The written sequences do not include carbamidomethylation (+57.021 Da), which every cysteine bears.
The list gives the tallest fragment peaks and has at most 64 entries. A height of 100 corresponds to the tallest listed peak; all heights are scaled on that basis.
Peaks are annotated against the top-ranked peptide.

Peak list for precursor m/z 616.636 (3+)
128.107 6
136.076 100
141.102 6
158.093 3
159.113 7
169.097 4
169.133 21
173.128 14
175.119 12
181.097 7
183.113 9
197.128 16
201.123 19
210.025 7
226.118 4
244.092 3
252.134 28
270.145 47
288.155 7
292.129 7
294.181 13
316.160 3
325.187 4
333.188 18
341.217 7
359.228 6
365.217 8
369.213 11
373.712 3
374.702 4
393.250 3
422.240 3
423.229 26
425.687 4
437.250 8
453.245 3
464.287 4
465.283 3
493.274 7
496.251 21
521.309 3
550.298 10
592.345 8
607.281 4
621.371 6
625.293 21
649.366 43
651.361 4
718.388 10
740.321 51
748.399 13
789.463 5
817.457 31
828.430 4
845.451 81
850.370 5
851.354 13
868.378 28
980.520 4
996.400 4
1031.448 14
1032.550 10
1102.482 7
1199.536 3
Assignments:
* 175.119 = y1
* 333.188 = y3
* 496.251 = y4
* 625.293 = y5
* 740.321 = y6
* 868.378 = y7
* 1031.448 = y8
* 1102.482 = y9
* 1199.536 = y10
* 197.128 = b2
* 294.181 = b3
* 393.250 = b4
* 464.287 = b5
* 521.309 = b6
* 592.345 = b7
* 649.366 = b8
* 817.457 = b10
* 980.520 = b11
* 158.093 = y1-NH3
* 316.160 = y3-NH3
* 607.281 = y5-H2O
* 850.370 = y7-H2O
* 851.354 = y7-NH3
* 425.687 = y7-H2O^2+
* 169.133 = a2
* 621.371 = a8
* 789.463 = a10
* 141.102 = internal-PA-CO
* 169.097 = internal-PA
* 226.118 = internal-AGP
* 244.092 = internal-QD
* 292.129 = internal-YQ
* 325.187 = internal-PVAG
* 365.217 = internal-PPVA
* 422.240 = internal-PPVAG
* 453.245 = internal-PVAGAG
* 493.274 = internal-PPVAGA
* 136.076 = immonium Y
What it could be: {"VPPVAGAGPAYQDEYGTR": "98%"}
Mods: none
Formula: C82H122N22O27
Bonds covered: 15 of 17
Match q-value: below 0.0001
Precursor neutral mass: 1846.886 Da

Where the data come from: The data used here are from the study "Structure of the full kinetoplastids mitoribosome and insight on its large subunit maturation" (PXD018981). Species listed for the study: Leishmania tarentolae and Trypanosoma cruzi cruzi. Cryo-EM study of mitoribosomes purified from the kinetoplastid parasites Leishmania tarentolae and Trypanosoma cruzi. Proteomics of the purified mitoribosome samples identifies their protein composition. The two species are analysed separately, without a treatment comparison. Enzyme: trypsin. The mass spectrometer used was Q Exactive, with HCD as the fragmentation method.